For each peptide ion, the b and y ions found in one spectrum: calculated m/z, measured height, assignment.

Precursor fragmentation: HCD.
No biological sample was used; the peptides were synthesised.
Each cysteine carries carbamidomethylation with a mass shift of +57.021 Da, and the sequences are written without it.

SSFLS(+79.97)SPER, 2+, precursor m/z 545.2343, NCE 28
175.071;22.0 [b2]
175.119;20.0 [y1]
322.140;33.0 [b3]
328.126;2.0 [y5 2+]
384.668;7.0 [y6 2+]
401.214;34.0 [y3]
435.224;16.0 [b4]
458.202;35.0 [y7 2+]
501.718;3.0 [y8 2+]
655.245;100.0 [y5]
768.329;66.0 [y6]
915.397;34.0 [y7]

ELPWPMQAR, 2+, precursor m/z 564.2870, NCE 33
175.119;3.0 [y1]
243.134;5.0 [b2]
301.658;5.0 [y5 2+]
340.187;1.0 [b3]
374.215;1.0 [y3]
394.697;3.0 [y6 2+]
443.224;18.0 [y7 2+]
505.255;2.0 [y4]
602.308;100.0 [y5]
788.387;8.0 [y6]
885.440;24.0 [y7]

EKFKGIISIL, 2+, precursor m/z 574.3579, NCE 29
132.102;70.0 [y1]
245.186;93.0 [y2]
258.145;8.0 [b2]
332.218;30.0 [y3]
405.213;15.0 [b3]
408.753;5.0 [b7 2+]
445.302;9.0 [y4]
452.269;17.0 [b8 2+]
508.811;27.0 [b9 2+]
509.837;7.0 [y9 2+]
533.308;9.0 [b4]
703.414;20.0 [b6]
743.503;11.0 [y7]
816.498;57.0 [b7]
890.571;35.0 [y8]
903.530;100.0 [b8]
1016.614;32.0 [b9]

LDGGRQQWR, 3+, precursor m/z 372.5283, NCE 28
175.119;5.0 [y1]
229.118;3.0 [b2]
361.198;2.0 [y2]
415.723;1.0 [y6 2+]
444.233;85.0 [y7 2+]
471.233;1.0 [b8 2+]
489.257;2.0 [y3]
501.747;100.0 [y8 2+]
617.315;3.0 [y4]

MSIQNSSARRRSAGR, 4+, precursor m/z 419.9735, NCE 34
175.119;3.0 [y1]
219.080;4.0 [b2]
273.659;2.0 [y5 2+]
351.710;2.0 [y6 2+]
390.210;3.0 [y4]
406.557;6.0 [y11 3+]
449.243;29.0 [y12 3+]
486.938;32.0 [y13 3+]
515.949;100.0 [y14 3+]
609.332;2.0 [y11 2+]
644.339;1.0 [b11 2+]
673.361;3.0 [y12 2+]

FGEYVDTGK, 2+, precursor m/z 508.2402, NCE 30
147.113;4.0 [y1]
204.134;9.0 [y2]
205.097;53.0 [b2]
305.182;37.0 [y3]
334.140;24.0 [b3]
341.674;1.0 [y6 2+]
420.209;37.0 [y4]
497.203;5.0 [b4]
519.277;33.0 [y5]
682.341;61.0 [y6]
811.383;41.0 [y7]
868.405;100.0 [y8]